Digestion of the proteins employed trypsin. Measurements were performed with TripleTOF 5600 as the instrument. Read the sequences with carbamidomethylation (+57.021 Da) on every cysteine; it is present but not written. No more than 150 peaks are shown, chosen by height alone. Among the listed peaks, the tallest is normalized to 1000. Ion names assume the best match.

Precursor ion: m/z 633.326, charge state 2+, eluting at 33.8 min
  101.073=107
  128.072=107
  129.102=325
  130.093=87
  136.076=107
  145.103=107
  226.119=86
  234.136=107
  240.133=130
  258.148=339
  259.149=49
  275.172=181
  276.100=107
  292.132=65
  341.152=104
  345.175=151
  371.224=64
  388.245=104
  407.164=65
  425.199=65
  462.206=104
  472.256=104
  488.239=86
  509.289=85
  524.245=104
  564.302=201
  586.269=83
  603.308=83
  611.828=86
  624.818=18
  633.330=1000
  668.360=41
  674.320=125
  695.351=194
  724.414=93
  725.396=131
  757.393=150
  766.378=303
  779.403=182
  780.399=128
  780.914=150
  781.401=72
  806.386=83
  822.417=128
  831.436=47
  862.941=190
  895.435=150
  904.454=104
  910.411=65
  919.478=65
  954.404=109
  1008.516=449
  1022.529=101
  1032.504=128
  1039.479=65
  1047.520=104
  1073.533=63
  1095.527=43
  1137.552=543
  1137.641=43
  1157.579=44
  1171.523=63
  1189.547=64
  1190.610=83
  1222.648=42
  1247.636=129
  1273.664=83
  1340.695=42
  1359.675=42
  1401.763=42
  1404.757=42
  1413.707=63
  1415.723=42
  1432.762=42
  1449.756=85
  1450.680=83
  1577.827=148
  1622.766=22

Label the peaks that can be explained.
129.102 is y1-H2O; 240.133 is b2-H2O; 258.148 is b2; 259.149 is b2 13C; 345.175 is y3-NH3; 371.224 is b3; 624.818 is precursor-NH3++; 633.330 is precursor++; 695.351 is y5; 757.393 is b6; 766.378 is y6; 895.435 is y7; 904.454 is b7; 1008.516 is y8; 1032.504 is b8; 1137.552 is y9

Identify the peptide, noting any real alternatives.
KELEAWFQSK (almost certain)

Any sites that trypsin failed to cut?
Count: 1. Location: after K1.

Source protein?
Keratin, type I cytoskeletal 13-like (LOC109106327, A0A8C2KHW3), residues 299 to 308 (other genes whose proteins hold it: 2).

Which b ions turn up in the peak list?
b2, b3, b6, b7 and b8.

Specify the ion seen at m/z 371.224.
It is b3 at m/z 371.224: the first 3 residues (KEL), charge 1+.